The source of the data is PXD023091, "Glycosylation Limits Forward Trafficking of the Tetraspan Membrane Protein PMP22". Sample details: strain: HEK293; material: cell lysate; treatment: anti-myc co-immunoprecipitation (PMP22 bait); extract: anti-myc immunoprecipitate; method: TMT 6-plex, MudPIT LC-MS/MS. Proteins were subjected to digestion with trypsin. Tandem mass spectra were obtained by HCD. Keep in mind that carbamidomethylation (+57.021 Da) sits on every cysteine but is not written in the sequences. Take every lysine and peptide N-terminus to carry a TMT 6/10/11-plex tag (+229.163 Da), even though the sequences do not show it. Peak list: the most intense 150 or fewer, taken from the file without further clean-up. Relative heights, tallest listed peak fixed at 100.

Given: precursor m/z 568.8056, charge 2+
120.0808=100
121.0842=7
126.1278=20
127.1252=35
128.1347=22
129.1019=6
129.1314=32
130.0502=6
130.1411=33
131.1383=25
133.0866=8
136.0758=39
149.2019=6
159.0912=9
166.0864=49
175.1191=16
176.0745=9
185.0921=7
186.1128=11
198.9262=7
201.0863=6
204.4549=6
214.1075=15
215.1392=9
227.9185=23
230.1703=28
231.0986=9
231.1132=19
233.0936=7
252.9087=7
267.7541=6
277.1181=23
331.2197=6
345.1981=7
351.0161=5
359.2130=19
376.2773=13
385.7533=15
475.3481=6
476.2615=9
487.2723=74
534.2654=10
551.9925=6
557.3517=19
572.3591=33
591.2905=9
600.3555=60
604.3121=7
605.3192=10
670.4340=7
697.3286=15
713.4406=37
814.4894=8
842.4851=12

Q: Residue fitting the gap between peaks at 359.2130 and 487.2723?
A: For a gap of 128.0593, the match is glutamine (Q), with residue mass 128.0586.

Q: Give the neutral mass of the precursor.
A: 1135.597 Da, where the mass equals 2 times (m/z − 1.00728).

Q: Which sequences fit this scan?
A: EQILEEF
Est. probability: 95%

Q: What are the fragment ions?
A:
120.0808  imm F
121.0842  imm F isotope
126.1278  tag reporter
127.1252  tag reporter
128.1347  tag reporter
129.1314  tag reporter
130.1411  tag reporter
131.1383  tag reporter
166.0864  y1
230.1703  tag ion
277.1181  y2-H2O
331.2197  a1
359.2130  b1
487.2723  b2
572.3591  a3
600.3555  b3
713.4406  b4
814.4894  a5
842.4851  b5